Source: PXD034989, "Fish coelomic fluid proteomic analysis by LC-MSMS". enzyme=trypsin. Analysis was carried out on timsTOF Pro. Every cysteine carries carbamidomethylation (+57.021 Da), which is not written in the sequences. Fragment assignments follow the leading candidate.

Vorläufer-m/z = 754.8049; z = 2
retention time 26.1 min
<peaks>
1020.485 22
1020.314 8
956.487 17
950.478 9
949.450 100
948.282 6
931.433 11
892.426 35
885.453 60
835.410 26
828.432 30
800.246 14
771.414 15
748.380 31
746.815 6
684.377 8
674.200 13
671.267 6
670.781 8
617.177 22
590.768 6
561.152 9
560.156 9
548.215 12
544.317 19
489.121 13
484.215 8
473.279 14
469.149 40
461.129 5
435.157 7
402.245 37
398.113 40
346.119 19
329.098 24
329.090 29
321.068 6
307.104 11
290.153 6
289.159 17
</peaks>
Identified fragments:
289.159 y3 +GGR
402.245 y4 +L
473.279 y5 +A
544.317 y6 +A
748.380 y8 +GM(ox)
835.410 y9 +S
892.426 y10 +G
949.450 y11 +G
1020.485 y12 +A
590.768 y13²⁺ +C
670.781 y14²⁺ +C
329.090 b3 +(pyro)-QGC
489.121 b4 +C
560.156 b5 +A
617.177 b6 +G
674.200 b7 +G
684.377 y8-CH4SO
828.432 y10-CH4SO
885.453 y11-CH4SO
931.433 y11-H2O
956.487 y12-CH4SO
800.246 b9-H2O
321.068 int CC
346.119 int CAGG
Shortlist: {"(pyro)-QGCCAGGSGM(ox)AALGGR": "99%"}
Modified residues: cyclisation to pyroglutamate on the N-terminus and oxidation on M10
Molecular formula: C56H93N21O22S3
Calculated monoisotopic mass: 1507.5966 Da
Explained intensity: 73%
Bond coverage: 11 of 15